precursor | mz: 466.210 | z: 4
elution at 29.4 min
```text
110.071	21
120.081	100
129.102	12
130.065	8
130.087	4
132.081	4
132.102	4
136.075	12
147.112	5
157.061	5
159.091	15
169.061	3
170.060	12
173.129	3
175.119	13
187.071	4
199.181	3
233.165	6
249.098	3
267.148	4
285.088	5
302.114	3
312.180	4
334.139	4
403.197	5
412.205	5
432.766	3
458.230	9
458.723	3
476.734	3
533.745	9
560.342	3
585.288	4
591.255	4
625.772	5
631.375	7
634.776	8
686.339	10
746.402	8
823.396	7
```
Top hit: EGFFLSDN[Deamidated]QHTC[Carbamidomethyl]IHR 60%; alternatively EGFFLSDNQ[Deamidated]HTC[Carbamidomethyl]IHR 30%
These differ only in where the modification sits.
Protein match: Signal peptide, CUB and EGF-like domain-containing protein 2 (SCUBE2, Q9NQ36)
Location: 156-170
Observed mass: 1860.811 Da
Explained peaks (first sequence): [(175.12, "y1"), (312.18, "y2"), (585.29, "y4"), (686.34, "y5"), (823.40, "y6"), (412.21, "y6 2+"), (533.75, "y8 2+"), (591.26, "y9 2+"), (634.78, "y10 2+"), (187.07, "b2"), (334.14, "b3"), (403.20, "y6-H2O 2+"), (625.77, "y10-H2O 2+"), (169.06, "b2-H2O"), (110.07, "imm(H)"), (120.08, "imm(F)")]

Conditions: Organism of origin: Homo sapiens. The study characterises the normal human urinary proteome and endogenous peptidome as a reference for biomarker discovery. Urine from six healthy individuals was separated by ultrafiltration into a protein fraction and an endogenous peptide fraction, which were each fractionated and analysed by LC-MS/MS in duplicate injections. Sample details: material: urine; clinical group: healthy; extract: protein fraction (ultrafiltration retentate, digested); fraction: fraction 7-9; method: LC-MS/MS, Q Exactive. Ions fragmented via HCD.